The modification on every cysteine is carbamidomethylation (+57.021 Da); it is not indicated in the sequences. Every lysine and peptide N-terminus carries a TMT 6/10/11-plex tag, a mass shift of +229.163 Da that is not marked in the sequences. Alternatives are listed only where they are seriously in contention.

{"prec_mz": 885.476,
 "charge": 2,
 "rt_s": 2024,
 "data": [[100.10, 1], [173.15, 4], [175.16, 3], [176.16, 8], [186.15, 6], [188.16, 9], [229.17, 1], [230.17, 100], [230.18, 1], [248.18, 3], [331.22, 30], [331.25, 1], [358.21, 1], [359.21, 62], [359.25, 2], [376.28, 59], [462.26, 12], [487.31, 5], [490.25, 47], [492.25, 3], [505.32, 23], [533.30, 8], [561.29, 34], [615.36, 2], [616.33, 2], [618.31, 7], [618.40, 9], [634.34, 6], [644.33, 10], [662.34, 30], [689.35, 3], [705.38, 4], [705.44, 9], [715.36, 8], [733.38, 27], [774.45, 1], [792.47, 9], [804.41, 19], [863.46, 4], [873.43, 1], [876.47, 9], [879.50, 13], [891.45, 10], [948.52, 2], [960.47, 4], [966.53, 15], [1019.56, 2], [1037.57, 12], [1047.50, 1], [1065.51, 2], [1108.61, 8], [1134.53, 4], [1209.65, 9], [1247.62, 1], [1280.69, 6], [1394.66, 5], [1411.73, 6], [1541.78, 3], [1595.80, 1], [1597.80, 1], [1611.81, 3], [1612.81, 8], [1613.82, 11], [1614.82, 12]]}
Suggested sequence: EMATAASSSSLEK
Estimated confidence: 0.99
PTMs: only the fixed ones | Calculated monoisotopic mass: 1768.9283 Da | Matched intensity: 87% | Bond coverage: 12 of 12 | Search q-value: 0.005 | Measured neutral mass: 1768.937 Da | Cleavage: one end was not made by the enzyme | Order not fixed by the main ion series: none
Peak identities:
230.17,whole tag
331.22,a1
359.21,b1
359.25,y1-NH3
376.28,y1
462.26,a2
487.31,y2-H2O
490.25,b2
505.32,y2
533.30,a3
561.29,b3
618.40,y3
634.34,a4
644.33,b4-H2O
662.34,b4
705.38,a5
705.44,y4
715.36,b5-H2O
733.38,b5
774.45,y5-H2O
792.47,y5
804.41,b6
863.46,a7
873.43,b7-H2O
876.47,parent-H2O^2
879.50,y6
891.45,b7
948.52,y7-H2O
960.47,b8-H2O
966.53,y7
1019.56,y8-H2O
1037.57,y8
1047.50,b9-H2O
1065.51,b9
1108.61,y9
1134.53,b10-H2O
1209.65,y10
1247.62,b11-H2O
1280.69,y11
1394.66,b12
1411.73,y12

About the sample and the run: Taxonomy: Mus musculus. Sample conditions: strain: C57BL/6 background; material: tibialis anterior muscle; health: mixed: healthy and Duchenne muscular dystrophy models; multiplexed genotypes: wild type, mdx, mdx52 (3 mice each); fraction: IEF fraction 48. Enzyme used for proteolysis: trypsin. Acquisition: HCD on Q Exactive.